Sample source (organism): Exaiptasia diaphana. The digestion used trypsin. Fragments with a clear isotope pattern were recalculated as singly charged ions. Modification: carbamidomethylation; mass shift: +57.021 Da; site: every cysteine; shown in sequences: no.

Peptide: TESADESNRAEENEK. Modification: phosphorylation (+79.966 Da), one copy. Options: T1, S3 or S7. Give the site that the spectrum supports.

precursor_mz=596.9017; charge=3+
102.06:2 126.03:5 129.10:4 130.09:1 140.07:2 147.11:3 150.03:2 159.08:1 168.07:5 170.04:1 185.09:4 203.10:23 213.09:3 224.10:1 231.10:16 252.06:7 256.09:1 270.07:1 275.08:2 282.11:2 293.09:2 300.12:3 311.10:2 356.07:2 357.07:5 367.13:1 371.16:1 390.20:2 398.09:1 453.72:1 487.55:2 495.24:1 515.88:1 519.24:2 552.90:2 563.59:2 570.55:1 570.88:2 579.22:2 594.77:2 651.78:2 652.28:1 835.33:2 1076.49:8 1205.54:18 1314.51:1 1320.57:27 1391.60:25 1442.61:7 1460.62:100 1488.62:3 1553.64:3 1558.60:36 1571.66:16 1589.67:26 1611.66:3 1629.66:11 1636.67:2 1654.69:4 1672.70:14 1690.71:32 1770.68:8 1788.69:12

b2 at 231.10 and y13 at 1558.60 will fit S3 but will not fit T1. The site that agrees with y10 at 1205.54, y11 at 1320.57 and y12 at 1391.60 is S3 and not S7. S3 is the modified position, so the peptide reads TES[Phospho]ADESNRAEENEK.

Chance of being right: 95%
Labelled peaks: 1460.62 is y13-H3PO4; 1558.60 is y13; 1320.57 is y11; 1589.67 is y14-H3PO4; 1391.60 is y12; 203.10 is a2; 1205.54 is y10; 231.10 is b2; 1788.69 is precursor; 1076.49 is y9; 129.10 is y1-H2O; 213.09 is b2-H2O; 147.11 is y1; 300.12 is b3-H3PO4; 390.20 is y3; 519.24 is y4; 651.78 is y11-H2O^2; 102.06 is immonium E; 371.16 is b4-H3PO4; 398.09 is b3; 495.24 is y8^2; 130.09 is y1-NH3; 652.28 is y11-NH3^2